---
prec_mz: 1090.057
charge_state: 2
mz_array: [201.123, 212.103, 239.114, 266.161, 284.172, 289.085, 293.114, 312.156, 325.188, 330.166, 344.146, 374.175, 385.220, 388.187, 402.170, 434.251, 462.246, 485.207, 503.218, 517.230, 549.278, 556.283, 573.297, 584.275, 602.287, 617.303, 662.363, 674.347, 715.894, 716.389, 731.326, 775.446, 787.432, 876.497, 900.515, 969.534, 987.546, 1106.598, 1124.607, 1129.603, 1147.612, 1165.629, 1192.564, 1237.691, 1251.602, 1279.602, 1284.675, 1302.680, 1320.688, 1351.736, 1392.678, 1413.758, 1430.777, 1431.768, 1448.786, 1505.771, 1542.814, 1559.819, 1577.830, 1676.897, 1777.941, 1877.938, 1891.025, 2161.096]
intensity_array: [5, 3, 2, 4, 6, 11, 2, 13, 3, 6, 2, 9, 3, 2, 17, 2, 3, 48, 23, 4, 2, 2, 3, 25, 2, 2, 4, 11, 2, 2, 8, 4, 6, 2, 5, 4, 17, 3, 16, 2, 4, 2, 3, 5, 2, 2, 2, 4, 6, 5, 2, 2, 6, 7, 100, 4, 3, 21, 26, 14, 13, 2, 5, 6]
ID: [+42.0106]-MDLTVEPNLHSLITSTTHK
P(correct): 99%
Molecular formula: C94H155N25O32S | Monoisotopic mass: 2178.0991 Da | Matched intensity: 90% | Cleavages seen: 15 of 18 | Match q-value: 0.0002 | Neutral mass: 2178.099 Da | Residues whose order the peaks leave open: M1-D2, S15-T16, H18-K19
Fragment annotation: 1448.786 (y13), 485.207 (b4-H2O), 1577.830 (y14), 584.275 (b5-H2O), 503.218 (b4), 1559.819 (y14-H2O), 402.170 (b3), 987.546 (y9), 1124.607 (y10), 1676.897 (y15), 312.156 (internal-DLT-H2O), 1777.941 (y16), 674.347 (y6), 289.085 (b2), 374.175 (a3), 731.326 (b6), 1431.768 (y13-NH3), 330.166 (internal-DLT), 787.432 (y7), 1430.777 (y13-H2O), 284.172 (y2), 900.515 (y8), 201.123 (internal-TV), 1237.691 (y11), 1891.025 (y17), 1351.736 (y12), 266.161 (y2-H2O), 1505.771 (b13), 662.363 (internal-PNLHSL), 969.534 (y9-H2O), 212.103 (internal-PN), 385.220 (y3), 1192.564 (b10), 573.297 (y5), 462.246 (internal-PNLH), 1106.598 (y10-H2O), 325.188 (internal-PNL), 1877.938 (b17-H2O), 716.389 (y13-NH3++), 1251.602 (a11), 549.278 (internal-PNLHS), 1279.602 (b11), 239.114 (internal-TH), 1392.678 (b12), 602.287 (b5), 715.894 (y13-H2O++)

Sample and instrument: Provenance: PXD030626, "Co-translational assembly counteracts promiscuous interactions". The sample material stems from Saccharomyces cerevisiae. Sample conditions: material: affinity pull-down eluate. Peptides were generated by digestion with trypsin. The instrument in this experiment was Orbitrap Fusion Lumos. Processing: isotope clusters collapsed and converted to charge 1; other peaks left as measured.